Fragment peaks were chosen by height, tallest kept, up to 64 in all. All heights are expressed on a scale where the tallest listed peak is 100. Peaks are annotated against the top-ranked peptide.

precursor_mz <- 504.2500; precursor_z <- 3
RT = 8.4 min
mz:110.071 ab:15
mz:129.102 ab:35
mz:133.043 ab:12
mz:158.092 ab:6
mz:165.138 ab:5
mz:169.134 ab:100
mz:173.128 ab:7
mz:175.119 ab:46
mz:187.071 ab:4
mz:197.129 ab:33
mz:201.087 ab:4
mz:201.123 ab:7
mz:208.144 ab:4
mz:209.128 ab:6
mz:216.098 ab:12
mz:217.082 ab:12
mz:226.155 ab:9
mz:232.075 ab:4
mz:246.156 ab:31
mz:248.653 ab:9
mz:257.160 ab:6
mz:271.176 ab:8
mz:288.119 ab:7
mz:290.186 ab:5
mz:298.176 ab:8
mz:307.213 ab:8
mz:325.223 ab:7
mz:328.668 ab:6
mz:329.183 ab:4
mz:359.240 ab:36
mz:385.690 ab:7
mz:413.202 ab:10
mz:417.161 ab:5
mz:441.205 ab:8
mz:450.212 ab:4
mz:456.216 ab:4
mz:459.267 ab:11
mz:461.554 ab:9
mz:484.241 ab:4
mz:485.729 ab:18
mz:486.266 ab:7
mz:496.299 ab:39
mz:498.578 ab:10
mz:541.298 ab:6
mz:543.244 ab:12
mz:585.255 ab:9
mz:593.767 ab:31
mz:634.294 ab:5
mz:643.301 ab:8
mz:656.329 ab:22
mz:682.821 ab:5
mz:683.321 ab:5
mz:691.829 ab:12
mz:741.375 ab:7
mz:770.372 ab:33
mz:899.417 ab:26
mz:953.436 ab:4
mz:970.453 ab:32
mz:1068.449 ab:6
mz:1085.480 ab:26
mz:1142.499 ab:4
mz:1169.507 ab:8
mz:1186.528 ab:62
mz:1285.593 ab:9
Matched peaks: 175.12 y1; 246.16 y2; 359.24 y3; 496.30 y4; 248.65 y4++; 656.33 y5; 328.67 y5++; 770.37 y6; 385.69 y6++; 899.42 y7; 450.21 y7++; 970.45 y8; 485.73 y8++; 1085.48 y9; 543.24 y9++; 1186.53 y10; 593.77 y10++; 1285.59 y11; 643.30 y11++; 691.83 y12++; 461.55 y12+++; 226.16 b2; 325.22 b3; 541.30 b5; 741.38 b7; 158.09 y1-NH3; 441.21 y7-H2O++; 1068.45 y9-NH3; 1169.51 y10-NH3; 585.26 y10-NH3++; 634.29 y11-H2O++; 682.82 y12-H2O++; 208.14 b2-H2O; 209.13 b2-NH3; 307.21 b3-H2O; 498.58 prec-NH3+++; 169.13 int(PV-CO); 173.13 int(VT-CO); 187.07 int(DA); 197.13 int(PV); 201.09 int(AE); 201.12 int(VT); 217.08 int(TD); 288.12 int(TDA); 298.18 int(PVT); 413.20 int(PVTD); 417.16 int(TDAE); 484.24 int(PVTDA); 110.07 imm H; 133.04 imm C(cam); 683.32 y12-H2O++ isotope
Possible peptides:
#1 KPVTDAENC[+57.0215]HLAR, strong, 90%
Modifications: carbamidomethylation on C9; Chemical formula: C62H103N21O21S; Calculated monoisotopic mass: 1509.7358 Da; Bond coverage: 12 of 12; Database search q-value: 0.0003; Source protein: Serotransferrin (TF, Q29443); Order not fixed by the main ion series: none

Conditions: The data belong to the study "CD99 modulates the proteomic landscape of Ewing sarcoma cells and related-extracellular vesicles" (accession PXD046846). The biological material was derived from Homo sapiens. Conditions of this sample: strain: TC-71; material: extracellular vesicles from cell culture medium; health: Ewing sarcoma; medium: IMDM with 10% vesicle-depleted fetal bovine serum; time: 24 h conditioning; extract: RIPA lysate, tryptic digest. For digestion, trypsin was used. Instrument: Q Exactive.